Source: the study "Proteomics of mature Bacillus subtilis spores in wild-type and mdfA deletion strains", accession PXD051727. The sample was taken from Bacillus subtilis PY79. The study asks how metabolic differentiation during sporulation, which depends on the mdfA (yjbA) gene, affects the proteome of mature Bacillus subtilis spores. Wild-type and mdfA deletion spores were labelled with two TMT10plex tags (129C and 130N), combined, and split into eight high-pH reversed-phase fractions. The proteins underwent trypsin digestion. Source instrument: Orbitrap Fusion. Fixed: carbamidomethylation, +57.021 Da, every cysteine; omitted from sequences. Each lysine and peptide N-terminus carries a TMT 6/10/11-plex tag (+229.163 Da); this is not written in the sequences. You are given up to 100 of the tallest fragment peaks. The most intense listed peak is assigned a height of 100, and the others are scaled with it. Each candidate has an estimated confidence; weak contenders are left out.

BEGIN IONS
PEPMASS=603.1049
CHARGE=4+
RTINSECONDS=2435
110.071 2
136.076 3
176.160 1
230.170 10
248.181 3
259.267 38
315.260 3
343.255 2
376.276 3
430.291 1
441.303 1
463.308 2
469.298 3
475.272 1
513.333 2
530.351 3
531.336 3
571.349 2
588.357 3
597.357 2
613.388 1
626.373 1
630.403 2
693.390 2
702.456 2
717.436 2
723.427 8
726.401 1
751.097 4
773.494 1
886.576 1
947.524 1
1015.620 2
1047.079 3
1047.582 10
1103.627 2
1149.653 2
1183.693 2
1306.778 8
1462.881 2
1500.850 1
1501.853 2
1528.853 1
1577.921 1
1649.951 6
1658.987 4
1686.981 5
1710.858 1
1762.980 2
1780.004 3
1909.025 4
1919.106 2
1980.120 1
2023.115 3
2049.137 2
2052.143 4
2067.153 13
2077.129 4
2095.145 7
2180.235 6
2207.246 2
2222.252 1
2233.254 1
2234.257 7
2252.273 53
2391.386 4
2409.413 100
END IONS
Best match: ISTVSTERPKEPYSK
Confidence in the match: 0.99
Mods: only the fixed ones; Bond coverage: 11 of 14; Precursor neutral mass: 2408.390 Da; Order taken from the database: T6-E7, P9-E11
Interpreted peaks:
- y1, 376.276
- y2, 463.308
- y3, 626.373
- y4, 723.427
- y7, 1306.778
- y8, 1462.881
- y11, 1780.004
- y13, 1980.120
- y14, 2067.153
- b1, 343.255
- b2, 430.291
- b3, 531.336
- b4, 630.403
- b5, 717.436
- b7, 947.524
- b8, 1103.627
- b11, 1686.981
- y11-NH3, 1762.980
- y14-H2O, 2049.137
- a1, 315.260
- a11, 1658.987
- parent, 2409.413
- imm(Y), 136.076
- tag ion, 230.170